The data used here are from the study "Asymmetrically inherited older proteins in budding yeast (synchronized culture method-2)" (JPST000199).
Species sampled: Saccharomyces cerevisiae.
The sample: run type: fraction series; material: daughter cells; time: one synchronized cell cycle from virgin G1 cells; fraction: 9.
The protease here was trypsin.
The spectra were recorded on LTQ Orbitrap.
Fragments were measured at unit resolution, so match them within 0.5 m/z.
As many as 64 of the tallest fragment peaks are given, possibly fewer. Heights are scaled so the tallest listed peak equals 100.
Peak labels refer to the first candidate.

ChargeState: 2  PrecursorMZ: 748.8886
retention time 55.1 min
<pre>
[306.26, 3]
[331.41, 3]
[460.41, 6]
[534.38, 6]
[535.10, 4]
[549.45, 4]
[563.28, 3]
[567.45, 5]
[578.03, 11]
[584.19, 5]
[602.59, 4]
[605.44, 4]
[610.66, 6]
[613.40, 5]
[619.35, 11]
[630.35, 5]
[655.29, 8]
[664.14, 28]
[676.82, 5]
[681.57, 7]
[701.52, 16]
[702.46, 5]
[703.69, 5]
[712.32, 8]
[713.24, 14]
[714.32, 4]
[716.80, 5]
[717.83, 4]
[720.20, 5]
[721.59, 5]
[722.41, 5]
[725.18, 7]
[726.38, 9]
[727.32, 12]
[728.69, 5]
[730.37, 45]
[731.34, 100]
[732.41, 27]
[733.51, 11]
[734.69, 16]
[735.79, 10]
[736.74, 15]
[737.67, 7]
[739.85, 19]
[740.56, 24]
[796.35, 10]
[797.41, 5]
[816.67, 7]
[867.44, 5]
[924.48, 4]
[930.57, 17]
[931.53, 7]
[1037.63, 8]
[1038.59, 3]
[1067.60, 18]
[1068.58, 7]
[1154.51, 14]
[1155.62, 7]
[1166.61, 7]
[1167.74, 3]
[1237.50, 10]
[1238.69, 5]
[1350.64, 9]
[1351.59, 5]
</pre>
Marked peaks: y13^2 or b7-NH3 = 664.14 | precursor-H2O^2 = 739.85 | y10 = 1067.60 | y9 = 930.57 | y7 = 701.52 | y11 = 1154.51 | b13^2 = 619.35 | y11^2 = 578.03 | b8 = 796.35 | b13 = 1237.50 | b14 = 1350.64 | b11 = 1037.63 | y10 isotope = 1068.58 | y9 isotope = 931.53 | y11 isotope = 1155.62 | b12 = 1166.61 | y10^2 = 534.38 | y4 = 460.41 | y6 = 630.35 | b13 isotope = 1238.69 | b9 = 867.44 | b8 isotope = 797.41 | b6 = 567.45 | y7 isotope = 702.46 | b14 isotope = 1351.59 | b10 = 924.48 | b6-H2O = 549.45 | b12 isotope = 1167.74 | b11 isotope = 1038.59 | y3 = 331.41
Possible identities:
1. GITASHNDAGIEAIK: near certain, 99%
Modifications: none | Theoretical neutral mass: 1495.7631 Da | Cleavages seen: 10 of 14 | Protein's organism: Saccharomyces cerevisiae | Observed mass: 1495.763 Da | Stretches of unproven order: G1-A4, N7-D8